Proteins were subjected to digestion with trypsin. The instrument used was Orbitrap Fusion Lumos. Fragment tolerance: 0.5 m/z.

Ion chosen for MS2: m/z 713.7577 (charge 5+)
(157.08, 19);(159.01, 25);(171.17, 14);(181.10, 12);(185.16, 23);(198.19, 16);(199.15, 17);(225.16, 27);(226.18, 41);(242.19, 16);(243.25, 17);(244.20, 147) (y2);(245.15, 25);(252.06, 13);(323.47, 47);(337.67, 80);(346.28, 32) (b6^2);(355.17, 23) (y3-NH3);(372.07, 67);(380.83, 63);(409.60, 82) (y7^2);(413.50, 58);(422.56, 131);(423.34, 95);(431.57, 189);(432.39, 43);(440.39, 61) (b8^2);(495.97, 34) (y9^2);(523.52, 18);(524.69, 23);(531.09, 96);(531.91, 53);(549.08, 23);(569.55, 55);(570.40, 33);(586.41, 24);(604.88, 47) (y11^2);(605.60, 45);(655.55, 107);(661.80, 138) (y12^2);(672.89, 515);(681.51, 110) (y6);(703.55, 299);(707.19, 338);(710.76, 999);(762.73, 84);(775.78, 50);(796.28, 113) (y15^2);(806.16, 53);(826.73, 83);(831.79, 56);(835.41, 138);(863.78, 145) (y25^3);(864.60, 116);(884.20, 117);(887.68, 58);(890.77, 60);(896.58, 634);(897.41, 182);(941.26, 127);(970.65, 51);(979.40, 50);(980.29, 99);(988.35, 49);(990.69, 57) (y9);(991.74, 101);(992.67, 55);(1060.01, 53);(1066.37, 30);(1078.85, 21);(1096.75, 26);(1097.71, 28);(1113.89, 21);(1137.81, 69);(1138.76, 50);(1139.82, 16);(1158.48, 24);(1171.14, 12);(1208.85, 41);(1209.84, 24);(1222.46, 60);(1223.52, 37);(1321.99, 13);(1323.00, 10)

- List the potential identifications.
  QNSHSHSTPSSSVRPNSPSPTALAFGDHPIVQPK
Confidence: secure

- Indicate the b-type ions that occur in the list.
  b6 and b8.